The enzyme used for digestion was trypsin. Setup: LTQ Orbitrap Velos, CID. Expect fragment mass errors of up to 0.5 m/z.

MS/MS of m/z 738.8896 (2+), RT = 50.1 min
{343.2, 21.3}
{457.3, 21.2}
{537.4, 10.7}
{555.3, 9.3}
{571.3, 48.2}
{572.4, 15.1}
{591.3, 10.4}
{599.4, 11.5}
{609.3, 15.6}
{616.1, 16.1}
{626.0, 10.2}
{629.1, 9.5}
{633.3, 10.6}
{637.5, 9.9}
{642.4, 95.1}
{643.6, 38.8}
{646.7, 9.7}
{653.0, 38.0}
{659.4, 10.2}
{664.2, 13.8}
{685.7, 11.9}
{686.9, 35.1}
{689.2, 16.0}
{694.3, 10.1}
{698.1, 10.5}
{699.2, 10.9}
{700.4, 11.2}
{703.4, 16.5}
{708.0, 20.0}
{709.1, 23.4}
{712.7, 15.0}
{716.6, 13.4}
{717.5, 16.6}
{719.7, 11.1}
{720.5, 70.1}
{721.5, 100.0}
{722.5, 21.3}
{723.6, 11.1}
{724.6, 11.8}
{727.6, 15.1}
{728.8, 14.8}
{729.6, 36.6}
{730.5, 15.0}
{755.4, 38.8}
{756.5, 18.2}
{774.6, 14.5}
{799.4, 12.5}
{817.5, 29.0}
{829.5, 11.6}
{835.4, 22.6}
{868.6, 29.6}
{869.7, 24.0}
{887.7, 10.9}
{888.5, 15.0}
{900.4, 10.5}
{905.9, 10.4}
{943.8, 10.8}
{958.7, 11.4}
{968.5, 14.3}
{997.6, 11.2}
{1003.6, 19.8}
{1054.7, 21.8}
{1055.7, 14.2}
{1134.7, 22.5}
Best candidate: ATSYGELLANNPVK 99%
Modifications: none | Calculated monoisotopic mass: 1475.7620 Da | Error: +1.8 ppm | Explained intensity: 44% | Bonds covered: 10 of 13 | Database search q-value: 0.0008 | Observed mass: 1475.765 Da | Order taken from the database: S3-Y4, P12-K14
Annotation: 343.2 (y3); 457.3 (y4); 571.3 (y5); 572.4 (y5+i); 591.3 (b6-H2O); 609.3 (b6); 642.4 (y6); 643.6 (y6+i); 653.0 (y12(2+)); 703.4 (y13(2+)); 729.6 (p-H2O(2+)); 755.4 (y7); 756.5 (y7+i); 817.5 (b8-H2O); 835.4 (b8); 868.6 (y8); 888.5 (b9-H2O); 997.6 (y9); 1054.7 (y10); 1055.7 (y10+i); 1134.7 (b11)